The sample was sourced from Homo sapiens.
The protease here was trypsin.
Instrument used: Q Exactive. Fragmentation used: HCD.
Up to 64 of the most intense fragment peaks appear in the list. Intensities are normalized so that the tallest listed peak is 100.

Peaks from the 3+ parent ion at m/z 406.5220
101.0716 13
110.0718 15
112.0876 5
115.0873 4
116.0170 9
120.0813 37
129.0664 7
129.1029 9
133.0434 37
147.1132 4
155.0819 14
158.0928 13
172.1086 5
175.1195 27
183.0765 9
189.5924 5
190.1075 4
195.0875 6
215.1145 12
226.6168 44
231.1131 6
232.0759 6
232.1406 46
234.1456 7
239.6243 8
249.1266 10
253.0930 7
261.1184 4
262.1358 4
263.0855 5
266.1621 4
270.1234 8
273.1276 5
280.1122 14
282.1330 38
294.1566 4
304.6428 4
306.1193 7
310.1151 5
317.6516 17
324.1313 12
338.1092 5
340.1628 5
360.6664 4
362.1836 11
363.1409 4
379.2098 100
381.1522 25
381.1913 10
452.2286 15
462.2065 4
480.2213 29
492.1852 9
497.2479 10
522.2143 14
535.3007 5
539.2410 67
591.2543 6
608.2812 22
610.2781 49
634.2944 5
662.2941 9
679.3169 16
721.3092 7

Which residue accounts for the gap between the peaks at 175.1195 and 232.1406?
The gap is 57.0211, which matches glycine (G), residue mass 57.0215.

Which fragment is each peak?
175.12 y1 +R, 232.14 y2 +G, 379.21 y3 +F, 190.11 y3++, 539.24 y4 +C(cam), 270.12 y4++, 610.28 y5 +A, 324.13 b3 +ADH, 381.15 b4 +G, 480.22 b5 +V, 608.28 b6 +Q, 304.64 b6++, 679.32 b7 +A, 340.16 b7++, 158.09 y1-NH3, 215.11 y2-NH3, 362.18 y3-NH3, 721.31 y6-NH3, 306.12 b3-H2O, 363.14 b4-H2O, 462.21 b5-H2O, 591.25 b6-NH3, 662.29 b7-NH3, 452.23 a5, 195.09 internal-HG, 232.08 internal-AC(cam), 253.09 internal-DH, 294.16 internal-HGV, 310.12 internal-DHG, 101.07 imm Q, 110.07 imm H, 112.09 imm R-NH3, 120.08 imm F, 133.04 imm C(cam)

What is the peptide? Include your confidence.
ADHGVQAC(cam)FGR
Probability correct: 0.99
Next best: none in contention

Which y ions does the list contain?
y1, y2, y3, y4 and y5.

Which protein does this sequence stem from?
Guanine nucleotide-binding protein G(i) subunit alpha-2 (GNAI2, P04899), residues 133 to 143.